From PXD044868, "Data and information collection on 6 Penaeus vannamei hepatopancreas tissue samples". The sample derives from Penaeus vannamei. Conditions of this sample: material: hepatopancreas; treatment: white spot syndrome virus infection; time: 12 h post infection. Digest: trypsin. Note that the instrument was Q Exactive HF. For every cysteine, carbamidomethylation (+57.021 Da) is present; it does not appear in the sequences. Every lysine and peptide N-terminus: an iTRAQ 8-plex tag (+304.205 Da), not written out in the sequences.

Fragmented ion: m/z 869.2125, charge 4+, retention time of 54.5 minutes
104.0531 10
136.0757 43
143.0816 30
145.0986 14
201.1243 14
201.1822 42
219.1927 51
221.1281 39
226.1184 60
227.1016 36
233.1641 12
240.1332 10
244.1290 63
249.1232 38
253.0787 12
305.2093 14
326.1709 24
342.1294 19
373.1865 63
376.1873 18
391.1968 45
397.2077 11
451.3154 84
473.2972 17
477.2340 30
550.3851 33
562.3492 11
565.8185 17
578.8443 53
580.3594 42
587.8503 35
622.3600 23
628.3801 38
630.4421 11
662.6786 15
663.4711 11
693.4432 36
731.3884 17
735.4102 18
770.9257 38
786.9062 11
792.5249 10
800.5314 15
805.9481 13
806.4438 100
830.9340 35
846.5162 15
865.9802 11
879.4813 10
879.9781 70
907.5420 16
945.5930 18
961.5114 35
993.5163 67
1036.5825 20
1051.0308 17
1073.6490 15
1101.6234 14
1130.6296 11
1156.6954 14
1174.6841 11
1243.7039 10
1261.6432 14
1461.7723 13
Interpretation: KYDDLPEAAFYMQGSIEDVIEK [near certain]
Mods: only the fixed ones
Monoisotopic mass: 3472.8204 Da
Backbone bonds with an ion: 12 of 21
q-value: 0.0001
Cleavage: one end was not made by the enzyme
Order taken from the database: K1-D4, P6-E7, M12-I16, D18-V19
Peak annotations:
- imm. M, 104.05
- imm. Y, 136.08
- int. DLP, 326.17
- y1, 451.32
- y2-H2O, 562.35
- b4++, 565.82
- y2, 580.36
- b5++, 622.36
- y3, 693.44
- b7++, 735.41
- b8++, 770.93
- b9++, 806.44
- b10++, 879.98
- y5, 907.54
- b11++, 961.51
- y6, 1036.58
- b4, 1130.63
- b5, 1243.70